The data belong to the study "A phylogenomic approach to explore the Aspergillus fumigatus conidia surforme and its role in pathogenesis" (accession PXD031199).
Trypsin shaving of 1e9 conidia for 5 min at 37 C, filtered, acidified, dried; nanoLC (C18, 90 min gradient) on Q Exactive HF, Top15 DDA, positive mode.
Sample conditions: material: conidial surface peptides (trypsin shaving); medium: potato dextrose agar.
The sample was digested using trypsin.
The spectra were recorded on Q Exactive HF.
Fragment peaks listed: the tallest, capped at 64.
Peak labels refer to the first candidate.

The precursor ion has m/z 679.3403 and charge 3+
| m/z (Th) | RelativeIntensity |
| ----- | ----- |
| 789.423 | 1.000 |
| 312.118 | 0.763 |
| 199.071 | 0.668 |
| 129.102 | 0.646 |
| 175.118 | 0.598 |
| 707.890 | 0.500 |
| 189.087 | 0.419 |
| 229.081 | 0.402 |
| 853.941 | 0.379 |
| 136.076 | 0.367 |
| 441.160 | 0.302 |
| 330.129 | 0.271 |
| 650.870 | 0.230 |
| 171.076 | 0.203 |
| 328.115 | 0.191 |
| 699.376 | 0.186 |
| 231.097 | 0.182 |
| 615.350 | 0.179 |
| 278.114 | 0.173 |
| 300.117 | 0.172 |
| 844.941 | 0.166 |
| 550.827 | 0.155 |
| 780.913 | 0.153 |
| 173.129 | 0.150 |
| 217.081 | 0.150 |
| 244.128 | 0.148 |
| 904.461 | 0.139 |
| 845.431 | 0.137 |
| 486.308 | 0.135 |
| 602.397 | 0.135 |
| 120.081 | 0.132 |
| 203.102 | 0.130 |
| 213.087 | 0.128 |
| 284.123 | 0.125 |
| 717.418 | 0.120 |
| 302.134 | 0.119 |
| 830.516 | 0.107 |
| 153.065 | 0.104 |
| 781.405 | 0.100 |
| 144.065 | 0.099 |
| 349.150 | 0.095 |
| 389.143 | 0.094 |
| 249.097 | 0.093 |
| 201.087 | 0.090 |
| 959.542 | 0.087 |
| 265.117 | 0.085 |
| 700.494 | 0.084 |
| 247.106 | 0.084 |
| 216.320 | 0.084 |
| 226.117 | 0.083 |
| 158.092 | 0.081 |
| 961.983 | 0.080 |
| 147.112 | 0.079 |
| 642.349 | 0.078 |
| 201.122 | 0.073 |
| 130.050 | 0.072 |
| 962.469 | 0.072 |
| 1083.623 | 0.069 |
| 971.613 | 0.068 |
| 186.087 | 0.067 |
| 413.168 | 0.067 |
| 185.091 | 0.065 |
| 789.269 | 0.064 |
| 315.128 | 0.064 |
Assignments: 136.08 imm. Y, 158.09 y1-NH3, 175.12 y1, 186.09 int. NA, 189.09 int. DT-CO, 199.07 int. DT-H2O, 201.09 a2, 203.10 int. TE-CO, 213.09 int. TE-H2O, 217.08 int. DT, 229.08 b2, 231.10 int. TE, 278.11 int. YN, 302.13 a3, 312.12 b3-H2O, 315.13 int. NAE, 330.13 b3, 349.15 int. YNA, 441.16 b4-H2O, 486.31 y8^2+, 550.83 y9^2+, 615.35 y10^2+, 642.35 y11-NH3^2+, 650.87 y11^2+, 699.38 y12-NH3^2+, 700.49 y5, 707.89 y12^2+, 780.91 y13-NH3^2+, 789.42 y13^2+, 844.94 y14-H2O^2+, 845.43 y14-NH3^2+, 853.94 y14^2+, 904.46 y15^2+, 961.98 y16^2+, 971.61 y8, 1083.62 y9-NH3
Putative peptide: (ac)-ADTEYNAEEAAEIKKRR - almost certain
Molecular formula: C85H138N26O32 | Mass error: +1.0 ppm | Share of listed intensity explained: 71% | Cleavages seen: 11 of 16 | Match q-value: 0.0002 | Neutral mass: 2034.999 Da | Residues whose order the peaks leave open: A10-E12, I13-R16